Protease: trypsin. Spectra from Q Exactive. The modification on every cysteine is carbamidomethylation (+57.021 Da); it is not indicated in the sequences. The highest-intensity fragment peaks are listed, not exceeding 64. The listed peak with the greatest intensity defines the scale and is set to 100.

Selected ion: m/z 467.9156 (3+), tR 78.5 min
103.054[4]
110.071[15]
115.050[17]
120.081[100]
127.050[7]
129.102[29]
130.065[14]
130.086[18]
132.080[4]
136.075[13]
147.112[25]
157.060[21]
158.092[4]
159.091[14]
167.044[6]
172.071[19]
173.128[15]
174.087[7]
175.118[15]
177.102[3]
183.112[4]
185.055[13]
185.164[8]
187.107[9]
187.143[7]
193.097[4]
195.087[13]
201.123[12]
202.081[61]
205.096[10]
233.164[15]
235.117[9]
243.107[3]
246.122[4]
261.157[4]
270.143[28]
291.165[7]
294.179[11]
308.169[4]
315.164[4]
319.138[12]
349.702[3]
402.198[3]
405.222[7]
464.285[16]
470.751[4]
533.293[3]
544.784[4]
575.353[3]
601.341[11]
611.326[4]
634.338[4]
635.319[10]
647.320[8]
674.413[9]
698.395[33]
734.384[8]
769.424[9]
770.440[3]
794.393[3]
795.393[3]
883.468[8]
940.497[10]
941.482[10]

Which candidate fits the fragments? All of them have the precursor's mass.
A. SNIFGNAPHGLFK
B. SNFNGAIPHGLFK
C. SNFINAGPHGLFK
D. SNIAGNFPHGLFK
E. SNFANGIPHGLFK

The answer is A. How many b and y ions match? 12 for A, 7 for B, 10 for C, 8 for D and 7 for E.

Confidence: 99%
Marked peaks:
| m/z | ion |
|---|---|
| 110.071 | H immonium |
| 120.081 | F immonium |
| 129.102 | y1-H2O |
| 130.086 | y1-NH3 |
| 147.112 | y1 |
| 172.071 | int GN |
| 174.087 | a2 |
| 177.102 | int FG-CO |
| 185.055 | b2-NH3 |
| 195.087 | int HG |
| 202.081 | b2 |
| 205.096 | int FG |
| 233.164 | int IF-CO |
| 235.117 | int PH |
| 243.107 | int GNA |
| 261.157 | int IF |
| 294.179 | y2 |
| 308.169 | int HGL |
| 315.164 | b3 |
| 319.138 | int FGN |
| 349.702 | y6++ |
| 405.222 | int PHGL |
| 464.285 | y4 |
| 470.751 | y9++ |
| 601.341 | y5 |
| 698.395 | y6 |
| 769.424 | y7 |
| 883.468 | y8 |
| 940.497 | y9 |